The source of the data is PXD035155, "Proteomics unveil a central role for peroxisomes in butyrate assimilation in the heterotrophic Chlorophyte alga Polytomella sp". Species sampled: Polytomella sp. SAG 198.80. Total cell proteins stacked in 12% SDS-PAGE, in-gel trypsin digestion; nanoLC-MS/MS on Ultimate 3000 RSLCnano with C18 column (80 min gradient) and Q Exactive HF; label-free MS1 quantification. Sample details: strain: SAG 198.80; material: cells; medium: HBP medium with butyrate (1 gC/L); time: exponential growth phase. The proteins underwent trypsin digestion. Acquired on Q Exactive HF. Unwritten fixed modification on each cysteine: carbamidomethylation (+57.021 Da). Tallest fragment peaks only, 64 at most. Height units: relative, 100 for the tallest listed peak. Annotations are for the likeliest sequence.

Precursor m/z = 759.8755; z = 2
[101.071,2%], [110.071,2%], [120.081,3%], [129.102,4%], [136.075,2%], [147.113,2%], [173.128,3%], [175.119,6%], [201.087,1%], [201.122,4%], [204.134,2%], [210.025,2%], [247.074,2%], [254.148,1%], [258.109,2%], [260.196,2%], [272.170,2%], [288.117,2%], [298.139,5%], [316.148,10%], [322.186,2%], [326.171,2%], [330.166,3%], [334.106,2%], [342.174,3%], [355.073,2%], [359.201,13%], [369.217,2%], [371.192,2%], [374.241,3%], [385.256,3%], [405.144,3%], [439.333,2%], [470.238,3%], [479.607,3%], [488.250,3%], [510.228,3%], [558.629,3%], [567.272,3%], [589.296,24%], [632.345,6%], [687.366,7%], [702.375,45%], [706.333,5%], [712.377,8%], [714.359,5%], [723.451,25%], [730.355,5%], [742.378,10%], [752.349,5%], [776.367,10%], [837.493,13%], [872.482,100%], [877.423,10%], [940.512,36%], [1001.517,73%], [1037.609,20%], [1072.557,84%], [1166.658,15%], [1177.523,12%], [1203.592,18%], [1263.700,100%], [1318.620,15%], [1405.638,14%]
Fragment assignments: a2 (173.128), y1 (175.119), int AE (201.087), b2 (201.122), int DM (247.074), int AEG (258.109), b3-H2O (298.139), b3 (316.148), int SDM (334.106), y3-NH3 (342.174), y3 (359.201), int AEGI (371.192), int SDMA (405.144), y4-H2O (470.238), y4 (488.250), y5 (589.296), y6 (702.375), y8 (872.482), y9 (1001.517), y10 (1072.557), y11 (1203.592), y12 (1318.620), y13 (1405.638)
First choice: LSDMAEGIITEPSR
Posterior probability: 99%
Formula: C63H107N17O24S
Monoisotopic mass: 1517.7396 Da
Precursor mass error: -2.0 ppm
Bond coverage: 11 of 13
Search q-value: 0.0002
Measured neutral mass: 1517.736 Da